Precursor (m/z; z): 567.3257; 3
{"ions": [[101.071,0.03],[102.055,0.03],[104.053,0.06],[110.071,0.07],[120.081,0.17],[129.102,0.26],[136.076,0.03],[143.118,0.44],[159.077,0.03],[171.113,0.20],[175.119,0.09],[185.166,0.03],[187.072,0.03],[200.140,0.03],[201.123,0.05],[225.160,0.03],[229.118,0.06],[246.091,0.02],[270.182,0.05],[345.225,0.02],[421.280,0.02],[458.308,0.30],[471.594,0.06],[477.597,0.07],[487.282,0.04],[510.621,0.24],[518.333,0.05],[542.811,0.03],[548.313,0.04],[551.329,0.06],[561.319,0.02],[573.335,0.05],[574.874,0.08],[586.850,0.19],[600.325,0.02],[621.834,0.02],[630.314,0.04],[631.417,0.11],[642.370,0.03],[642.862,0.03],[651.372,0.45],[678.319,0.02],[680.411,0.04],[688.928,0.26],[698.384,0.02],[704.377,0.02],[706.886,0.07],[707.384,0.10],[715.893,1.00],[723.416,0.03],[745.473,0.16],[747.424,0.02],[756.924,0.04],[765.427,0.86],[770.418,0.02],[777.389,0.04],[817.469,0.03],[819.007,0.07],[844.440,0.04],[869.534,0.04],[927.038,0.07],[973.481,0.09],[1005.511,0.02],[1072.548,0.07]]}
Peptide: GLVEEAKRLMDLGIR
Confidence in the match: 99%
Mods: none
Formula: C73H130N22O22S
Calculated mass: 1698.9451 Da
Matched intensity: 68%
Bond coverage: 13 of 14
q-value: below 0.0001
Organism: Akkermansia muciniphila
Peaks accounted for: {"y1 +R": 175.12, "y3 +GI": 345.23, "y4 +L": 458.31, "y5 +D": 573.34, "y6 +M": 704.38, "y8++ +RL": 487.28, "y9++ +K": 551.33, "y10++ +A": 586.85, "y11++ +E": 651.37, "y12++ +E": 715.89, "y12+++": 477.60, "y13++ +V": 765.43, "y13+++": 510.62, "y14+++ +L": 548.31, "b2 +GL": 171.11, "b3 +V": 270.18, "b11++": 621.83, "b13++ +LG": 706.89, "y11-H2O++": 642.37, "y11-NH3++": 642.86, "y12-NH3++": 707.38, "a2": 143.12, "precursor-H2O+++": 561.32, "int AK": 200.14, "int VE-CO": 201.12, "int VE": 229.12, "imm(E)": 102.06, "imm(M)": 104.05}

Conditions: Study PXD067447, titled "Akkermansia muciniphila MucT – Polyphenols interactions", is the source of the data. The specimen is from Akkermansia muciniphila ATCC BAA-835. The sample: strain: MucT (ATCC BAA-835); material: cells; medium: basal medium; treatment: vehicle control; time: 21 h. The proteins had been digested by trypsin. Tandem mass spectra were obtained on Orbitrap Exploris 480 by means of HCD fragmentation.